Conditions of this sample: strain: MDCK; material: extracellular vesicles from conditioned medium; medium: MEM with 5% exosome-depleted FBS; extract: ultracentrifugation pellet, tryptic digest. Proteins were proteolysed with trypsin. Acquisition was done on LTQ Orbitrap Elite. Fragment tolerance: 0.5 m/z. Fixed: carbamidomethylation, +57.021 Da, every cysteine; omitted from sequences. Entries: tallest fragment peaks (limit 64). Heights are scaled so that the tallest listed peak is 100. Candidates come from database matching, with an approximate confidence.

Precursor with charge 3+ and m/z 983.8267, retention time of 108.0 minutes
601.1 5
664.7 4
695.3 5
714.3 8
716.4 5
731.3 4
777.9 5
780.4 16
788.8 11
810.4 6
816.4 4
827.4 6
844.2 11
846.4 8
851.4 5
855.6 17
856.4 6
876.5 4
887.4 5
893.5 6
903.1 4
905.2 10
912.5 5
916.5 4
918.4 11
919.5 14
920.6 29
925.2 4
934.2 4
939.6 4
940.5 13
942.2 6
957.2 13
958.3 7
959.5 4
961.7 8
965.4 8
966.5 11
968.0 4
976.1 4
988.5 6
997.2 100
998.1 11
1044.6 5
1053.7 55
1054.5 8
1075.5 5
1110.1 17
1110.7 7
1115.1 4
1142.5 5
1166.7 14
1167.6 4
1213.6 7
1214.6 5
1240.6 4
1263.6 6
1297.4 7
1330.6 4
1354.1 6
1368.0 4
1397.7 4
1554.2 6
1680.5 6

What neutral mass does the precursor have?
The expression (m/z − 1.00728) × 3 evaluates to 2948.458 Da.

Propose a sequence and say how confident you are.
1. LENNM[+15.9949]LLLPSVRPQDAGTYVCTATNR, high

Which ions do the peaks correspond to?
- y18^2, 997.2
- y19^2, 1053.7
- y20^2, 1110.1
- y15^2, 855.6
- y21^2, 1166.7
- b8, 957.2
- y8-H2O, 966.5
- b7, 844.2
- y16^2, 905.2
- y15-H2O^2, 846.4
- b6-NH3, 714.3
- b8 13C, 958.3
- y11, 1213.6
- y24^2, 1354.1
- y10, 1142.5
- b5-NH3, 601.1
- y11 13C, 1214.6
- b6, 731.3
- b11, 1240.6

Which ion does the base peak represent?
You are looking at y18^2 at m/z 997.2, which corresponds to the last 18 residues (PSVRPQDAGTYVCTATNR), charge 2+.